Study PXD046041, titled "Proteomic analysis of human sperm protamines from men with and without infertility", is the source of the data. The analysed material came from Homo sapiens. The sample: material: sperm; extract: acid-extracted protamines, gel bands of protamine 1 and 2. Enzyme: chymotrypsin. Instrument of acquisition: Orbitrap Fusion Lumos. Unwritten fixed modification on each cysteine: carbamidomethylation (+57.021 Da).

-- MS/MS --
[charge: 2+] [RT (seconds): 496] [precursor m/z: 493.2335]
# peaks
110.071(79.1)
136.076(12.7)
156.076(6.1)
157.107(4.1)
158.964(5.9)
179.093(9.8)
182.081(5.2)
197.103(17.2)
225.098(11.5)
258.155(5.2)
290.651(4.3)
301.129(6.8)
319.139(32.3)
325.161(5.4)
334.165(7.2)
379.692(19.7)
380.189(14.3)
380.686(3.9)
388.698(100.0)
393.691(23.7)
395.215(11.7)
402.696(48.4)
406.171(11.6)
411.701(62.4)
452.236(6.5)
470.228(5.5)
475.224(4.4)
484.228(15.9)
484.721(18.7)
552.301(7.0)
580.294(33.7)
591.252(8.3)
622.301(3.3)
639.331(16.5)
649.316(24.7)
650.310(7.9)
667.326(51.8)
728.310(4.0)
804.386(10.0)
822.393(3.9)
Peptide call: RTHGQSHY (prob. 99%)
Modifications: none; Theoretical neutral mass: 984.4526 Da; Bond coverage: 6 of 7; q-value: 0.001; From protein: Protamine-2 (PRM2, P04554); Location: 46-53; Termini: one end was not made by the enzyme; Order taken from the database: R1-T2
Fragment annotation:
110.07	immonium H
136.08	immonium Y
182.08	y1
197.10	internal-SH-CO
225.10	internal-SH
258.16	b2
290.65	b5²⁺
301.13	y2-H2O
319.14	y2
325.16	b6-H2O²⁺
334.17	b6²⁺
393.69	b7-H2O²⁺
395.22	b3
402.70	b7²⁺
406.17	y3
452.24	b4
484.23	prec-H2O²⁺
484.72	prec-NH3²⁺
552.30	a5
580.29	b5
591.25	y5
639.33	a6
649.32	b6-H2O
667.33	b6
728.31	y6
804.39	b7